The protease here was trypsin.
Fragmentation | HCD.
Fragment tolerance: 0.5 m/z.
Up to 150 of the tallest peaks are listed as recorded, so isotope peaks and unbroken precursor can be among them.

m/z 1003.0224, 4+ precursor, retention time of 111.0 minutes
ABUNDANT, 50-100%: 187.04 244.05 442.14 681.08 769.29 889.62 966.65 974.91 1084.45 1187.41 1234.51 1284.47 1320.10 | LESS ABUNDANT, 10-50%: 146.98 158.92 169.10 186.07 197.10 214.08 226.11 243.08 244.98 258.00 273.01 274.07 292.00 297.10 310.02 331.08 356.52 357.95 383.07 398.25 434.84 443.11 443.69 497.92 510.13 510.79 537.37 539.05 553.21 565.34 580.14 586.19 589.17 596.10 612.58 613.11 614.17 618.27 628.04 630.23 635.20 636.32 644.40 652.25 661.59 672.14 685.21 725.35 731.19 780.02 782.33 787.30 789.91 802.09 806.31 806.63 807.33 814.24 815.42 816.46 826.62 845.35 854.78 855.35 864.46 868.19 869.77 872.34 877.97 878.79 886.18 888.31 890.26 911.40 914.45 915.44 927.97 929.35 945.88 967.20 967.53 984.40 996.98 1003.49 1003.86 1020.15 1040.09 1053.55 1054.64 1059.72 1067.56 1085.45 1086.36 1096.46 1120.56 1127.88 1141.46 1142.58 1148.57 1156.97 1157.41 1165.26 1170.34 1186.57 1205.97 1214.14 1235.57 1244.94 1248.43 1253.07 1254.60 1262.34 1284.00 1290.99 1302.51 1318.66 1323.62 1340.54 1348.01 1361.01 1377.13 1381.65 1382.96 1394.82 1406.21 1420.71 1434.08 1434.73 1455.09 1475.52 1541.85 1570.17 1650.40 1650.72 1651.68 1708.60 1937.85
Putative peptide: [Carbamidomethyl]-AISNNEADAVTLDGGLVYEAGLKPNNLKPVVAEFHGTK
How sure: outside chance, 25%
Other candidates: AISNNEADAVTLD[Carbamidomethyl]GGLVYEAGLKPNNLKPVVAEFHGTK - outside chance, 15%; AISNNEADAVTLDGGLVYE[Carbamidomethyl]AGLKPNNLKPVVAEFHGTK - outside chance, 15%
These differ only in where the modification sits.
Matched peaks for the leading candidate:
146.98  y1
442.14  y4
589.17  y5
888.31  y8
1084.45  y10
1650.72  y15
1156.97  y21(2+)
1205.97  y22(2+)
1290.99  y24(2+)
1320.10  y25(2+)
1377.13  y26(2+)
1434.08  y27(2+)
872.34  b8
1059.72  b21(2+)
214.08  a2
1085.45  y10+i
1651.68  y15+i